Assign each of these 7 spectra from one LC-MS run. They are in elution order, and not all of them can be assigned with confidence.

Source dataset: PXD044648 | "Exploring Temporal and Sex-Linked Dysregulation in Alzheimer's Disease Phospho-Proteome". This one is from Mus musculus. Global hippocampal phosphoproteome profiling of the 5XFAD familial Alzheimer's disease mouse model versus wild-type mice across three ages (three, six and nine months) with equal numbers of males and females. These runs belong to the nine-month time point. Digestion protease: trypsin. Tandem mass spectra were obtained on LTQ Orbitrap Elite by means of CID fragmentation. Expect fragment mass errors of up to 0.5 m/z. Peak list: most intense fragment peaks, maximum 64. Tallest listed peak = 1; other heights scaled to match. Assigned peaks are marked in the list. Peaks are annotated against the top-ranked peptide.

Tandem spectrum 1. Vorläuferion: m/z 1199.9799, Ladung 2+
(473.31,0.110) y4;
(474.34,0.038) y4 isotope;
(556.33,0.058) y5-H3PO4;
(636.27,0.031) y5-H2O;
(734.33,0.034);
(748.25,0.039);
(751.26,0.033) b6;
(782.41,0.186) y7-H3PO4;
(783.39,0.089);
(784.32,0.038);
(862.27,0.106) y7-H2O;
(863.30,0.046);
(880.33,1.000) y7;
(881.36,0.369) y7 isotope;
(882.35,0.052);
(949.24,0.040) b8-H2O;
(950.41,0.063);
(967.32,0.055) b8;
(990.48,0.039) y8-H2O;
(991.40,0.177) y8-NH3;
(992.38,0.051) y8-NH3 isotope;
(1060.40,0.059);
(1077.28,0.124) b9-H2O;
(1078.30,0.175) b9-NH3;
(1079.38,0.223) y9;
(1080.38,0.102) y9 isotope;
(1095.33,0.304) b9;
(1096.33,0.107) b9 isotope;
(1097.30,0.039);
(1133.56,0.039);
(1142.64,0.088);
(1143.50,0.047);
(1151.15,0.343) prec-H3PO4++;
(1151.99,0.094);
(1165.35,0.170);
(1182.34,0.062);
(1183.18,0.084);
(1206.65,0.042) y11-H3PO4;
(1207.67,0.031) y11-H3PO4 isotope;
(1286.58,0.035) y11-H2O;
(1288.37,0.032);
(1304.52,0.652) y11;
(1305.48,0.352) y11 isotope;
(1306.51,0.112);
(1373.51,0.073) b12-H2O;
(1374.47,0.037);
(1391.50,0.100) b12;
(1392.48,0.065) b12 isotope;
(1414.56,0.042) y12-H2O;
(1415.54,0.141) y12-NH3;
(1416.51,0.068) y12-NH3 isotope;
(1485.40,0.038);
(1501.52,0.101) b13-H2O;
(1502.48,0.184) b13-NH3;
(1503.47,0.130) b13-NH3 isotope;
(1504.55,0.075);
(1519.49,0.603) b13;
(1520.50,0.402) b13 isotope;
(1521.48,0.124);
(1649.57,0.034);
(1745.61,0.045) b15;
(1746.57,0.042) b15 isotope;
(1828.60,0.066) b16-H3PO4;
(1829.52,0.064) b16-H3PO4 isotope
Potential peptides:
- SEMC[Carbamidomethyl]ENSEQPQAQPET[Phospho]PTQK 95%
Elemental formula: C92H148N27O42PS2

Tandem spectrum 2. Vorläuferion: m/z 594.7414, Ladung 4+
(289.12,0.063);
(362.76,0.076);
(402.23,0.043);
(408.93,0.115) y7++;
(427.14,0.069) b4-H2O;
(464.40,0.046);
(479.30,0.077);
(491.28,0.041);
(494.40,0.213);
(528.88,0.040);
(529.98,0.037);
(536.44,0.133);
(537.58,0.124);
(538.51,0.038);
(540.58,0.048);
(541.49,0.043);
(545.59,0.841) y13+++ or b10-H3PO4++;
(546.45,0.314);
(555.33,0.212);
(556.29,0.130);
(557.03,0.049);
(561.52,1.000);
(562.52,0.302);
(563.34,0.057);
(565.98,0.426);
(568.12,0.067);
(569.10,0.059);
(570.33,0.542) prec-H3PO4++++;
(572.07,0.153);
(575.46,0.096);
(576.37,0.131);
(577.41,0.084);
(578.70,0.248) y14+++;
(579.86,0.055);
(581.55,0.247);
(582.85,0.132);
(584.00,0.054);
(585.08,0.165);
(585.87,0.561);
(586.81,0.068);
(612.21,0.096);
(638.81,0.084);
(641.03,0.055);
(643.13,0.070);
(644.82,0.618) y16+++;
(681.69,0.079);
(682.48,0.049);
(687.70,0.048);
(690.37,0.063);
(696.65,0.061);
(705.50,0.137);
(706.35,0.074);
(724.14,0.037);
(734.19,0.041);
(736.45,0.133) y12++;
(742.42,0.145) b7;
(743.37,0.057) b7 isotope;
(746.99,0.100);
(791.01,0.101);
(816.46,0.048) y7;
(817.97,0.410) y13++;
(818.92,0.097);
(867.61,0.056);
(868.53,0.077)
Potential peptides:
- EGEEPTVYS[Phospho]DDEEPKDETAR 50%
- EGEEPTVY[Phospho]SDDEEPKDETAR 25%
- EGEEPTVYSDDEEPKDET[Phospho]AR 10%
These differ only in where the modification sits.

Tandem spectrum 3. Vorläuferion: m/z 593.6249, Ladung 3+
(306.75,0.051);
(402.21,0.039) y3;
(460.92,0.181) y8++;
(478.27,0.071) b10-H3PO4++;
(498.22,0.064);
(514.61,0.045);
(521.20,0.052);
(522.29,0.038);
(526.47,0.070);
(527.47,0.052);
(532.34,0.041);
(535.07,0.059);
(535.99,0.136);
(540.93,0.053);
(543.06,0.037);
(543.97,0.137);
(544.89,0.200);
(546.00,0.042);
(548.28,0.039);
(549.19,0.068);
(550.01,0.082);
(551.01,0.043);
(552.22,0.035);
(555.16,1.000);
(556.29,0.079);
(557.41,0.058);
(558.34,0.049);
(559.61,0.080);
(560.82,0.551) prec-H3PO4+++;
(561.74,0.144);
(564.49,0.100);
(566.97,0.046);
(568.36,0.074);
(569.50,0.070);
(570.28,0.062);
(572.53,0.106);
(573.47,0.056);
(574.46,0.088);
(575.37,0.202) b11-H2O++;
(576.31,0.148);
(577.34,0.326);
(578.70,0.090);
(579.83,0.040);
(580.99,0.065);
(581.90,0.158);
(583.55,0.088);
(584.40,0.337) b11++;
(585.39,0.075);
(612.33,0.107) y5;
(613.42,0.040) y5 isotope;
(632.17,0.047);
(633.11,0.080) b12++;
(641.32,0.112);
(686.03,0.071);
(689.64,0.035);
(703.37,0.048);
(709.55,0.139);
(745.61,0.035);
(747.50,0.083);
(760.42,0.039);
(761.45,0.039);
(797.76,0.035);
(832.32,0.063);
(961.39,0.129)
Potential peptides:
- ATHPPSST[Phospho]PPNPLLNR 70%
- ATHPPSS[Phospho]TPPNPLLNR 20%
- ATHPPS[Phospho]STPPNPLLNR 5%
These differ only in where the modification sits.

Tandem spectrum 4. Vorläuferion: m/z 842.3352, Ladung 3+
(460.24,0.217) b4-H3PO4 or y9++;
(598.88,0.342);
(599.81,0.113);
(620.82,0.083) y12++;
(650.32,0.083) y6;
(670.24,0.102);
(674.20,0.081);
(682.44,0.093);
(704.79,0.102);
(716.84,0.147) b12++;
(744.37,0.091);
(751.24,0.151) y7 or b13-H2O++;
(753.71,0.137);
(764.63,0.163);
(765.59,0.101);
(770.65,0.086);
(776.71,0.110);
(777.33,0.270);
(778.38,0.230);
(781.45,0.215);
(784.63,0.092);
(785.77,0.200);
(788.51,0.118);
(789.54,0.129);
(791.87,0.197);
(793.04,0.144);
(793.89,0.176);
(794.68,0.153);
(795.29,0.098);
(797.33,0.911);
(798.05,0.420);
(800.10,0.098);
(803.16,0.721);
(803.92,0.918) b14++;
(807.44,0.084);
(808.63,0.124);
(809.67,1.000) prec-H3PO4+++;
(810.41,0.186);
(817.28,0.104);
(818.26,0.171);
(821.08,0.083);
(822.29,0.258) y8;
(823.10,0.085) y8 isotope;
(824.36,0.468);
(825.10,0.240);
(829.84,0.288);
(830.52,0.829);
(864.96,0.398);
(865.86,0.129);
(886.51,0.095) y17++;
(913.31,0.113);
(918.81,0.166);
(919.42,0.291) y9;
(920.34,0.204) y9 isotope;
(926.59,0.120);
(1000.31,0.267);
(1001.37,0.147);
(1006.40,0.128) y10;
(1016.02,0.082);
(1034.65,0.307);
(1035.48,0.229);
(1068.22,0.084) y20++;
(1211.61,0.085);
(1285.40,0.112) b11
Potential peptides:
- ETC[Carbamidomethyl]S[Phospho]PVSEGEEFSSPATNTC[Carbamidomethyl]GAK 65%
- ETC[Carbamidomethyl]SPVS[Phospho]EGEEFSSPATNTC[Carbamidomethyl]GAK 20%
- ET[Phospho]C[Carbamidomethyl]SPVSEGEEFSSPATNTC[Carbamidomethyl]GAK 5%
These differ only in where the modification sits.

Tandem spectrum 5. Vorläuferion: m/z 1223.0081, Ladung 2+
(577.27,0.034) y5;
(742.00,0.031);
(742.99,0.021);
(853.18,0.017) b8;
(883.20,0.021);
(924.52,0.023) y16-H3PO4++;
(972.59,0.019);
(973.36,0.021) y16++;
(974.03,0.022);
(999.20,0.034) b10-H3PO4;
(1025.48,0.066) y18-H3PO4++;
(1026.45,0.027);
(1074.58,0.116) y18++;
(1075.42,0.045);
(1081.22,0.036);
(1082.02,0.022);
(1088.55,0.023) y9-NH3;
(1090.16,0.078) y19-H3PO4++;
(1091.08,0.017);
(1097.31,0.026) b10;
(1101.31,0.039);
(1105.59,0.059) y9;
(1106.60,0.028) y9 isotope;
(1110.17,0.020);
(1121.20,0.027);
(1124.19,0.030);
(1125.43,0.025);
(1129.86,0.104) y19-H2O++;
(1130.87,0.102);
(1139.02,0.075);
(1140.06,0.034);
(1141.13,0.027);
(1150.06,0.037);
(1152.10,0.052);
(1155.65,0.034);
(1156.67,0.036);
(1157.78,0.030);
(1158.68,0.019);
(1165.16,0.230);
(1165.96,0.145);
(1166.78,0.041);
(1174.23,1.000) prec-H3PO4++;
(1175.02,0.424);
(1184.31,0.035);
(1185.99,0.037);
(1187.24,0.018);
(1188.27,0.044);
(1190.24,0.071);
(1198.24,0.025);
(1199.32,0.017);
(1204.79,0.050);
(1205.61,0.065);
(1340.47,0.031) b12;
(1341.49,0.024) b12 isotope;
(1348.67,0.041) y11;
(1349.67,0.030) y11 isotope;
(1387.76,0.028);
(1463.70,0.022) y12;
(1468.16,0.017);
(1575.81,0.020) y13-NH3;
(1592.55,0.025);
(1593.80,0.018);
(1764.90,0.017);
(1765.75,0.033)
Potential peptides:
- APESDT[Phospho]GDEDQDQERDAVFLK 90%
- APES[Phospho]DTGDEDQDQERDAVFLK 5%
These differ only in where the modification sits.
Elemental formula: C97H150N27O45P

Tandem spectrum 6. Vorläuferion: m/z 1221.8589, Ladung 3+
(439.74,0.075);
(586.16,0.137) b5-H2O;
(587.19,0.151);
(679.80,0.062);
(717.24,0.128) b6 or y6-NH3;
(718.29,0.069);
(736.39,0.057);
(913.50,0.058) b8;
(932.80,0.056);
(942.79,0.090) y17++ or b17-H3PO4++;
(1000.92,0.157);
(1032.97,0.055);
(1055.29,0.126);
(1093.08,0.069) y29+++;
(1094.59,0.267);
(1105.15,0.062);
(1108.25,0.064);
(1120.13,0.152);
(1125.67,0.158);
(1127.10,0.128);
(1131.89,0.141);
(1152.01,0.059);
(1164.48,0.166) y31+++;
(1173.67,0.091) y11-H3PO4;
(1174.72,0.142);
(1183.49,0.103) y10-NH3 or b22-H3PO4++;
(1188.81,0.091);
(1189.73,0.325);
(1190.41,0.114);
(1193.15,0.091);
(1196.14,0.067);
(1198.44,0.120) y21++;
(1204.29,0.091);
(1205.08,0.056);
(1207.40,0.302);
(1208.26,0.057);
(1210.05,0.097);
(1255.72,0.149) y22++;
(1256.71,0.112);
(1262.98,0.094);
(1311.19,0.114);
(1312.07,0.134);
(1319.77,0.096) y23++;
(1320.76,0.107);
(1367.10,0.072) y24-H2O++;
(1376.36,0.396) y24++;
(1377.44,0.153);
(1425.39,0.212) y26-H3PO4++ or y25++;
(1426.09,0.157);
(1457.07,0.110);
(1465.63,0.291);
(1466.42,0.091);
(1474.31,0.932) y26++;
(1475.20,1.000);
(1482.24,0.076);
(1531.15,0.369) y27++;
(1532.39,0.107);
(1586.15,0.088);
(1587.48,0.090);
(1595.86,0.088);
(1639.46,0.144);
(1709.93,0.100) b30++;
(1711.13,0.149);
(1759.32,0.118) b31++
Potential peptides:
- [Acetyl]-MITSELPVLQDS[Phospho]TNETTAHSDAGS[Phospho]ELEETEVK 15%
- [Acetyl]-MITSELPVLQDSTNETTAHS[Phospho]DAGS[Phospho]ELEETEVK 15%
- [Acetyl]-MITSELPVLQDSTNET[Phospho]TAHSDAGS[Phospho]ELEETEVK 10%
- [Acetyl]-MITSELPVLQDST[Phospho]NETTAHSDAGS[Phospho]ELEETEVK 10%
These differ only in where the modification sits.

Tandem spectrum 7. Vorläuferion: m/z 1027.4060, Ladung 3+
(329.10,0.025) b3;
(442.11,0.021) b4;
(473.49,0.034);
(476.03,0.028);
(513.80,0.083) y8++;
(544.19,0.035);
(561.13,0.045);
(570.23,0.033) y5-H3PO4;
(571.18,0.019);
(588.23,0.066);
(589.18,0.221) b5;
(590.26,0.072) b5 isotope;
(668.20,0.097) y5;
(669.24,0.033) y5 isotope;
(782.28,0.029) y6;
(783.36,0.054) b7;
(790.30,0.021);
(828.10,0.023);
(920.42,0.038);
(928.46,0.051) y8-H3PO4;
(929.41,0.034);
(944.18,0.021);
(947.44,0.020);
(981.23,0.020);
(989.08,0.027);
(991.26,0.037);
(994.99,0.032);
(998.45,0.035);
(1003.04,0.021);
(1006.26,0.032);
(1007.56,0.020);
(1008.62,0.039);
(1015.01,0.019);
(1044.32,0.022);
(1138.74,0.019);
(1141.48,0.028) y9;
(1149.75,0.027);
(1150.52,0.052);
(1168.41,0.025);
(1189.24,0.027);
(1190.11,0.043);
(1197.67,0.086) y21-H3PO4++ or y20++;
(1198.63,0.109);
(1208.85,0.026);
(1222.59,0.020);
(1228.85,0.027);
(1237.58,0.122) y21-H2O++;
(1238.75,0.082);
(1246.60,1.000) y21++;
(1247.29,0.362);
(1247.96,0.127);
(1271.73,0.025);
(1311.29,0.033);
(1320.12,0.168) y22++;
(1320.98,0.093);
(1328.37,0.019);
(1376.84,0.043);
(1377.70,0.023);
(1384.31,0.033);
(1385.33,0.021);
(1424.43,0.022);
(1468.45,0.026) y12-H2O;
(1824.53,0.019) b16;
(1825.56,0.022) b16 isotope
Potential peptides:
- AWALFPPSDDYDDTDDDDPFNPQES[Phospho]K 95%
Elemental formula: C132H179N30O54P